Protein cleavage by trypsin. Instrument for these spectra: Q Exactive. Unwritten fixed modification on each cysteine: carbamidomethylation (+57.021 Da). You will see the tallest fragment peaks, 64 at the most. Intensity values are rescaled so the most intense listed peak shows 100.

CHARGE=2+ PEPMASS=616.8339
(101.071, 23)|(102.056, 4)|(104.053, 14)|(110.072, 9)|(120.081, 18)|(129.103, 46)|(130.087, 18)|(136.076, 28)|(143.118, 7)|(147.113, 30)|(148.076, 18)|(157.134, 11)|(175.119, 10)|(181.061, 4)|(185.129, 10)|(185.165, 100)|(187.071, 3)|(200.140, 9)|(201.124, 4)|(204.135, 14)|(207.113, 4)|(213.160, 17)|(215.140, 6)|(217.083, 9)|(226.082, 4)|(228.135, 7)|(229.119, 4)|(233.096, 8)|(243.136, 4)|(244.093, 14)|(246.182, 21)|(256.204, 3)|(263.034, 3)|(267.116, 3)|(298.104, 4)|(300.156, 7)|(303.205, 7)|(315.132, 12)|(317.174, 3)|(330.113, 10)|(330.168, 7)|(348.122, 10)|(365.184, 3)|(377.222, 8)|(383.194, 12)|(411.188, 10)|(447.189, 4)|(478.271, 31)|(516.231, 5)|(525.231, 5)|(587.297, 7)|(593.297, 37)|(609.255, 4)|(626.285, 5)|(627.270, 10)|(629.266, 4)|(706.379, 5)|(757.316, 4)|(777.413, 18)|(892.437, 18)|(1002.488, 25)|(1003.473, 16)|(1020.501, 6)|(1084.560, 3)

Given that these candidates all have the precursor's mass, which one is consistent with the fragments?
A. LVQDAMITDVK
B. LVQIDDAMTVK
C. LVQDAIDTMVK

Choice C (LVQDAIDTMVK). Matched b and y ions per candidate: 7 for A, 6 for B and 10 for C.

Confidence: almost certain
Ion assignments:
y_1: 147.113
y_2: 246.182
y_3: 377.222
y_4: 478.271
y_5: 593.297
y_6: 706.379
y_7: 777.413
y_8: 892.437
y_9: 1020.501
b_2: 213.160
y_1-H2O: 129.103
y_1-NH3: 130.087
y_9-H2O: 1002.488
y_9-NH3: 1003.473
a_2: 185.165
int(AI-CO): 157.134
int(AI): 185.129
int(DA): 187.071
int(VQ-CO): 200.140
int(ID-CO): 201.124
int(DT): 217.083
int(VQ): 228.135
int(ID): 229.119
int(TM): 233.096
int(QD): 244.093
int(DAI): 300.156
int(QDA): 315.132
int(DTM-H2O): 330.113
int(IDT): 330.168
int(DTM): 348.122
int(DTMV): 447.189
imm Q: 101.071
imm M: 104.053